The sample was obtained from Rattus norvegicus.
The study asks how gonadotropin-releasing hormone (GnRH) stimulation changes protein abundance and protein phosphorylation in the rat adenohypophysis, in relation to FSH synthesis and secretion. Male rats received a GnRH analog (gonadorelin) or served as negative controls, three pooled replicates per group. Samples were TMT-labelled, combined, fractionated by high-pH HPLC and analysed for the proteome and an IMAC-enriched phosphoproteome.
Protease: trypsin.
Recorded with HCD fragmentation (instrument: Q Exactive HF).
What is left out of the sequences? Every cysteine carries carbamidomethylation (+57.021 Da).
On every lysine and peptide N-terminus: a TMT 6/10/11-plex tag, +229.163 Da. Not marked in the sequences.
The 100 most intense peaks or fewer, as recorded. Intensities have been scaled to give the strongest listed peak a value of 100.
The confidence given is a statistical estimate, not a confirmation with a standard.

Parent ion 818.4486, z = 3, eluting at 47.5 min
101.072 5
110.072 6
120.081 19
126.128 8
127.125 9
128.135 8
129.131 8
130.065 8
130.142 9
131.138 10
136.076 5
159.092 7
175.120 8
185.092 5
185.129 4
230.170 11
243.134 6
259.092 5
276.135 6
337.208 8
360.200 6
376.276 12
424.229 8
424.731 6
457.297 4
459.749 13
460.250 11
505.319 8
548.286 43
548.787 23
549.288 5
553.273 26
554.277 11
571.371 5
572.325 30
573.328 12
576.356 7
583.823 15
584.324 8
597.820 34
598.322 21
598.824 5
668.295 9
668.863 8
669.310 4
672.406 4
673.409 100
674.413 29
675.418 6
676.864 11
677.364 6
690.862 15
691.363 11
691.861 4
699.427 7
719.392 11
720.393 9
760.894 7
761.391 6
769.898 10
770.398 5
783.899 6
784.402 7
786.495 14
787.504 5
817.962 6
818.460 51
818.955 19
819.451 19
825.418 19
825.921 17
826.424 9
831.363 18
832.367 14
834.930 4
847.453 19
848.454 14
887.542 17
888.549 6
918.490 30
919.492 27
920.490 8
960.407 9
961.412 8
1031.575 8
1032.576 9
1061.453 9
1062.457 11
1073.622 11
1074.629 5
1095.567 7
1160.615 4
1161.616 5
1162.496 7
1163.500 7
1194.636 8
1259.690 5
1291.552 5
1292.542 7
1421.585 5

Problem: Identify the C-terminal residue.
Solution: It is lysine (K).

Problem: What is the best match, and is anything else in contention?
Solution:
  LVEQHGSDVWWTLPAEK - secure

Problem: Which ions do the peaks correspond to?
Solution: y4 at 673.41 | b8²⁺ at 548.29 | b9²⁺ at 597.82 | y4 isotope at 674.41 | b8²⁺ isotope at 548.79 | b9²⁺ isotope at 598.32 | b12-H2O²⁺ at 825.42 | y6 at 887.54 | b12-H2O²⁺ isotope at 825.92 | b10²⁺ at 690.86 | y5 at 786.50 | y1 at 376.28 | intact tag at 230.17 | b10²⁺ isotope at 691.36 | y7 at 1073.62 | tag reporter at 131.14 | b12-H2O²⁺ 2nd isotope at 826.42 | tag reporter at 130.14 | tag reporter at 127.13 | y2 at 505.32 | y4²⁺ at 337.21 | tag reporter at 128.14 | tag reporter at 129.13 | tag reporter at 126.13 | b9 at 1194.64 | immonium W at 159.09 | b11²⁺ isotope at 784.40 | b8 at 1095.57 | y3 at 576.36 | b4 at 699.43 | y4 2nd isotope at 675.42 | b11²⁺ at 783.90 | y6 isotope at 888.55 | immonium H at 110.07 | y7 isotope at 1074.63 | b9²⁺ 2nd isotope at 598.82 | b8²⁺ 2nd isotope at 549.29 | y5 isotope at 787.50 | y8 at 1259.69 | immonium Q at 101.07 | b3 at 571.37 | b10²⁺ 2nd isotope at 691.86
Likely also present: NLDFQALEETTEYDGGYTR, charge 3, m/z 817.72; its peaks: y1 at 175.12 | b2 at 457.30 | y5 at 553.27 | b3 at 572.33 | b4 at 719.39 | y7 at 831.36 | b5 at 847.45 | b6 at 918.49 | y8 at 960.41 | b7 at 1031.58 | y9 at 1061.45 | b8 at 1160.62 | y10 at 1162.50 | y11 at 1291.55